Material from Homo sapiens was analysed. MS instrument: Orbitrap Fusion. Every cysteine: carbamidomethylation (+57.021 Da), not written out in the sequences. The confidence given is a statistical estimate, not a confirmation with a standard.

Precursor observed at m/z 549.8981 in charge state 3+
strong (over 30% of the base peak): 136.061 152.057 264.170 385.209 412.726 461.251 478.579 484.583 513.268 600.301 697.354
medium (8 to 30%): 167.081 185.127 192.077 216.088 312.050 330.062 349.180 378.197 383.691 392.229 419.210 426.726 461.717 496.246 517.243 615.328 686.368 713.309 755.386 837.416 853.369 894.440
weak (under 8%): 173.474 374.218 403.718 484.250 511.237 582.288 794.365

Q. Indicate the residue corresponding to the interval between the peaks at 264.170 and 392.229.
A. Measured gap 128.059 versus residue mass 128.059: a match to glutamine (Q).

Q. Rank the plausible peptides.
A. R(+10.01)PQS(+79.97)PGAS(+79.97)PSQAER(+10.01)
Estimated probability: 99%
Next best: -

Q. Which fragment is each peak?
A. 185.13 y1+, 264.17 b2+, 349.18 y6++, 374.22 b3-H2O+, 383.69 y7-H3PO4++, 385.21 y3+, 392.23 b3+, 419.21 y8-H3PO4++, 461.25 b4-H3PO4+, 496.25 y4-NH3+, 513.27 y4+, 517.24 precursor-H3PO4+++, 582.29 y5-H2O+, 600.30 y5+, 615.33 b6-H3PO4+, 686.37 b7-H3PO4+, 697.35 y6+, 713.31 b6+, 837.42 y8-H3PO4+, 853.37 b8-H3PO4+, 894.44 y9-H3PO4+

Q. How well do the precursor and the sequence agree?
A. The error is +0.4 ppm, given a calculated m/z of 549.8979.